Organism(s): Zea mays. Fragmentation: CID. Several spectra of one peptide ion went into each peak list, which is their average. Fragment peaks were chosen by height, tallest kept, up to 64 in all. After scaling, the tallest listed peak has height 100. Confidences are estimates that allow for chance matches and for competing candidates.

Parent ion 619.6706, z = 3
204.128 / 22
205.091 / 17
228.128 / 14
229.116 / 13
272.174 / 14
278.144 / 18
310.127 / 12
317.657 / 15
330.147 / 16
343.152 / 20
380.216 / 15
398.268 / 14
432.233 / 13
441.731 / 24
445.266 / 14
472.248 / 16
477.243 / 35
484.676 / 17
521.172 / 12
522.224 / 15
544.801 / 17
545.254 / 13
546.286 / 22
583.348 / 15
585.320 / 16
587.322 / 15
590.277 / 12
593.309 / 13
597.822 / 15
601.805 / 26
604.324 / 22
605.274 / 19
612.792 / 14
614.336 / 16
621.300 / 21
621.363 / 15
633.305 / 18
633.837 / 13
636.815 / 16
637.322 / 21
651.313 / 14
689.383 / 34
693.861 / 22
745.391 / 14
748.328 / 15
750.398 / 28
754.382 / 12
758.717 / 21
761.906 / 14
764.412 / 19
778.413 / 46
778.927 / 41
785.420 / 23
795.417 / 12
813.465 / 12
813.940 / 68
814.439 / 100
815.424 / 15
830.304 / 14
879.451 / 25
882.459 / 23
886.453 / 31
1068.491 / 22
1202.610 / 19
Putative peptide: VMAGLLAPDKGDVIIC[+57.0215]GK (strong, 90%)
Calculated mass: 1855.9900 Da
Fragment annotation:
204.128 / 22 <y2>
205.091 / 17 <?>
228.128 / 14 <?>
229.116 / 13 <?>
272.174 / 14 <?>
278.144 / 18 <?>
310.127 / 12 <?>
317.657 / 15 <?>
330.147 / 16 <?>
343.152 / 20 <?>
380.216 / 15 <?>
398.268 / 14 <?>
432.233 / 13 <?>
441.731 / 24 <?>
445.266 / 14 <?>
472.248 / 16 <b5>
477.243 / 35 <y4>
484.676 / 17 <?>
521.172 / 12 <?>
522.224 / 15 <?>
544.801 / 17 <?>
545.254 / 13 <?>
546.286 / 22 <?>
583.348 / 15 <?>
585.320 / 16 <b6>
587.322 / 15 <?>
590.277 / 12 <?>
593.309 / 13 <?>
597.822 / 15 <?>
601.805 / 26 <?>
604.324 / 22 <?>
605.274 / 19 <?>
612.792 / 14 <?>
614.336 / 16 <?>
621.300 / 21 <?>
621.363 / 15 <?>
633.305 / 18 <?>
633.837 / 13 <?>
636.815 / 16 <y12²⁺>
637.322 / 21 <y12²⁺+i>
651.313 / 14 <?>
689.383 / 34 <y6>
693.861 / 22 <?>
745.391 / 14 <?>
748.328 / 15 <?>
750.398 / 28 <?>
754.382 / 12 <?>
758.717 / 21 <?>
761.906 / 14 <?>
764.412 / 19 <?>
778.413 / 46 <y15²⁺>
778.927 / 41 <y15²⁺+i>
785.420 / 23 <?>
795.417 / 12 <?>
813.465 / 12 <?>
813.940 / 68 <y16²⁺>
814.439 / 100 <y16²⁺+i>
815.424 / 15 <?>
830.304 / 14 <?>
879.451 / 25 <y17²⁺>
882.459 / 23 <?>
886.453 / 31 <?>
1068.491 / 22 <?>
1202.610 / 19 <?>